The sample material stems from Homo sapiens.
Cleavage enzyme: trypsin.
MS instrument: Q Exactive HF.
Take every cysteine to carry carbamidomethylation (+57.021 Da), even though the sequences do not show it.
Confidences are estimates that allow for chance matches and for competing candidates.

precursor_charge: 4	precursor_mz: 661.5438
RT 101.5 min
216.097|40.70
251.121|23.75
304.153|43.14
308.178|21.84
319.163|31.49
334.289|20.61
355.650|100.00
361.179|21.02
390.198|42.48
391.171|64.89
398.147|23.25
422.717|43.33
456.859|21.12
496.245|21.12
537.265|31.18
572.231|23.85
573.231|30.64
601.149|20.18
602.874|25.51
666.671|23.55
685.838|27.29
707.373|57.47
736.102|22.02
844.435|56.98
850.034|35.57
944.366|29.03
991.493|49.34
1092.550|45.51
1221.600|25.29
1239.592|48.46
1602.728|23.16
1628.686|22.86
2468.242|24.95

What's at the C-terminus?
K (lysine).

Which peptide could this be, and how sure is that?
PSQMEHAMETMMFTFHK(ac)FAGDK (99%)

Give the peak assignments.
internal-SQ = 216.097; y3 = 319.163; b6^2 = 355.650; y4 = 390.198; b7^2 = 391.171; internal-MEH = 398.147; y7^2 = 422.717; y8^2 = 496.245; y5 = 537.265; b5 = 573.231; y11^2 = 685.838; y6 = 707.373; y7 = 844.435; y8 = 991.493; y9 = 1092.550; y10-H2O = 1221.600; y10 = 1239.592; y13 = 1602.728

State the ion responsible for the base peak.
At m/z 355.650 the ion is b6^2, which denotes the first 6 residues (PSQMEH), charge 2+.

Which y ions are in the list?
y3, y4, y5, y6, y7, y8, y9, y10, y11 and y13.

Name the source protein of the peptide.
Protein S100-A10 (S100A10, P60903), residues 2 to 23.

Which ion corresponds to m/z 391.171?
That peak, m/z 391.171, is b7^2: the first 7 residues (PSQMEHA), charge 2+.